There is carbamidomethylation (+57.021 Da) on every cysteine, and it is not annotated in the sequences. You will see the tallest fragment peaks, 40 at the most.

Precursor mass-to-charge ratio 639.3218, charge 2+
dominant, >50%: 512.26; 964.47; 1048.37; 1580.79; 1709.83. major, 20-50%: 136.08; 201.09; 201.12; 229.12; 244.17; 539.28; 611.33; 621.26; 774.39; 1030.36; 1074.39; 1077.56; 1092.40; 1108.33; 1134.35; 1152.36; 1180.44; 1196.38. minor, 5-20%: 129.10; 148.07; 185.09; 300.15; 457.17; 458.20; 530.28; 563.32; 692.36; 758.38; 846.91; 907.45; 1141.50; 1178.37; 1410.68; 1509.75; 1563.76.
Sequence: AELGSQEGYVPK - confident, 99%
Mods: none
Formula: C56H88N14O20
Mass error: -0.7 ppm
Intensity explained: 29%
Cleavages seen: 6 of 11
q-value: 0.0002
Organism: Homo sapiens
Annotation:
| m/z | ion |
|---|---|
| 964.47 | y(9) |
| 201.09 | b(2) |
| 244.17 | y(2) |
| 136.08 | immonium Y |
| 1077.56 | y(10) |
| 539.28 | y(10)^2+ |
| 907.45 | y(8) |
| 300.15 | int. ELG |
| 129.10 | y(1)-H2O |
| 530.28 | y(10)-H2O^2+ |
| 563.32 | y(5) |
| 692.36 | y(6) |

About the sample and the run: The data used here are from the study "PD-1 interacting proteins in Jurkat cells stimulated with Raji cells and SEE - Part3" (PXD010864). Sample source (organism): Homo sapiens. Sample details: strain: Jurkat T cells with Raji B cells; material: cell lysate; extract: Strep-Tactin affinity purification of PD-1 complexes. The peptides result from digestion with trypsin. The measurements were made on Orbitrap Fusion Lumos. These are deconvoluted peaks, so an ion of higher charge, the precursor included, can appear at its 1+ m/z.